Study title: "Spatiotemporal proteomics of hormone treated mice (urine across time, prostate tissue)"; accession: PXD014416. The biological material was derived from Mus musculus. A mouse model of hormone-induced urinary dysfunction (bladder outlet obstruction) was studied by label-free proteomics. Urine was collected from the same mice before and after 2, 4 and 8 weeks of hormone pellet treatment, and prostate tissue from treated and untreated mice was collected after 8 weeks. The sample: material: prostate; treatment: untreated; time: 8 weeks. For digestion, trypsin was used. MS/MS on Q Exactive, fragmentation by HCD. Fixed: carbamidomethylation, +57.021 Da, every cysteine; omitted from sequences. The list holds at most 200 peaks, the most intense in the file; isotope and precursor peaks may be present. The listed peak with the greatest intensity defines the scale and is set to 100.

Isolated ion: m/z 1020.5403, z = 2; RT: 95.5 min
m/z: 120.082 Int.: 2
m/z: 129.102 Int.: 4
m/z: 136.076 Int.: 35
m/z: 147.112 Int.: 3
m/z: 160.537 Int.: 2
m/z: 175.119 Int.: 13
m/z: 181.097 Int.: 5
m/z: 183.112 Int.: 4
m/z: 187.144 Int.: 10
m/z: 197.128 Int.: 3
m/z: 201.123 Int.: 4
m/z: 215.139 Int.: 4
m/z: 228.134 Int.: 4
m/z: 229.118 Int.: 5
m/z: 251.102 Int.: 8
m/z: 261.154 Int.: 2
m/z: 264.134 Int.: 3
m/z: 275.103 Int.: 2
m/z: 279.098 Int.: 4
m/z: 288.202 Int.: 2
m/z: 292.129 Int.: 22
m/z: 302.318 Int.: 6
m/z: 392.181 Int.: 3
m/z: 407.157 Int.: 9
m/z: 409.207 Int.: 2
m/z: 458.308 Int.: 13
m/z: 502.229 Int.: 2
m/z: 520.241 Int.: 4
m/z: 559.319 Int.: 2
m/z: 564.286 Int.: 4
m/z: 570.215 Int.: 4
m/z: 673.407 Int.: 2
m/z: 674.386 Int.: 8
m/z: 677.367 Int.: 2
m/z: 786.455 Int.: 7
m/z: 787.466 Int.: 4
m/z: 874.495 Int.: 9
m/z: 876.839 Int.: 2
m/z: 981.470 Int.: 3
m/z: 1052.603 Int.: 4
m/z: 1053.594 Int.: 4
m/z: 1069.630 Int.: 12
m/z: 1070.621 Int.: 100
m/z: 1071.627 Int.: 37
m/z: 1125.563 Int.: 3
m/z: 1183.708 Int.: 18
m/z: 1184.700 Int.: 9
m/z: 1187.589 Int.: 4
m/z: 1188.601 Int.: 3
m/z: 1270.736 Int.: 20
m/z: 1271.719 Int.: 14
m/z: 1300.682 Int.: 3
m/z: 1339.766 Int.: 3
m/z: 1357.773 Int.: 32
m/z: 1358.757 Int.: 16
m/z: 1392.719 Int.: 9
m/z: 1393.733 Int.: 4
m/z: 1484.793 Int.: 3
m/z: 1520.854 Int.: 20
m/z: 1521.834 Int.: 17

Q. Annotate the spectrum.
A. 175.12 [y1] | 288.20 [y2] | 458.31 [y4] | 674.39 [y6] | 874.50 [y8] | 1070.62 [y10] | 1183.71 [y11] | 1270.74 [y12] | 1357.77 [y13] | 1520.85 [y14] | 229.12 [b2] | 392.18 [b3] | 520.24 [b4] | 1052.60 [y10-H2O] | 1339.77 [y13-H2O] | 502.23 [b4-H2O] | 201.12 [a2] | 197.13 [int(PV)] | 251.10 [int(YS)] | 264.13 [int(YQ-CO)] | 279.10 [int(DY)] | 292.13 [int(YQ)] | 407.16 [int(DYQ)] | 136.08 [imm. Y] | 1071.63 [y10 isotope]

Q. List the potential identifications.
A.
  IDYQYSSLPVSLSEGLLR (0.99)

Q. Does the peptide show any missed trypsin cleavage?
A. None present.

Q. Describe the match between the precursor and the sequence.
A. The m/z should be 1020.5360 in theory, so the error is +4.2 ppm.

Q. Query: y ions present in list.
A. y1, y2, y4, y6, y8, y10, y11, y12, y13 and y14.

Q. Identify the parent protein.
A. Mucin-2 (Fcgbpl1, E9PVG8), residues 136 to 153.